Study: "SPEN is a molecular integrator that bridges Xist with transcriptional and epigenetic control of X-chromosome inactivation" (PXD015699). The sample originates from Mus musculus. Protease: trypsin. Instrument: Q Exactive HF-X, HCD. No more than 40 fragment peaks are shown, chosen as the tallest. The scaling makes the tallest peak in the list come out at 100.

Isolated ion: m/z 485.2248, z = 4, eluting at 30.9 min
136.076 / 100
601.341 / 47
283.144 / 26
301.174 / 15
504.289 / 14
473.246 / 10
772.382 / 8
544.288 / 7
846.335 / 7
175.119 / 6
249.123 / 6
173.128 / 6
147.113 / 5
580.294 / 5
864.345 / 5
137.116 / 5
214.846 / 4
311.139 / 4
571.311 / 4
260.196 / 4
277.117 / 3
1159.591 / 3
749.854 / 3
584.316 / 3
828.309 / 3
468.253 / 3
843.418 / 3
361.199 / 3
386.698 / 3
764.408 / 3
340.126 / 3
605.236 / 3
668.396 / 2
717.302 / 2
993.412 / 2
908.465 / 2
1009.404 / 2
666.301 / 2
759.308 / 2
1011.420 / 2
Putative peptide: YFESDHPGPGSYPSNRK
Est. probability: 99%
Mods: none
Elemental formula: C86H120N24O28
Theoretical neutral mass: 1936.8704 Da
Bonds covered: 8 of 16
Protein's organism: Mus musculus
Precursor neutral mass: 1936.870 Da
What each peak is: 136.076 is immonium Y | 147.113 is y1 | 249.123 is int FE-CO | 277.117 is int FE | 283.144 is a2 | 301.174 is y5²⁺ | 311.139 is b2 | 340.126 is int SDH | 504.289 is y4 | 580.294 is y11²⁺ | 584.316 is y5-NH3 | 601.341 is y5 | 749.854 is y14²⁺ | 764.408 is y6 | 908.465 is y8 | 1159.591 is y11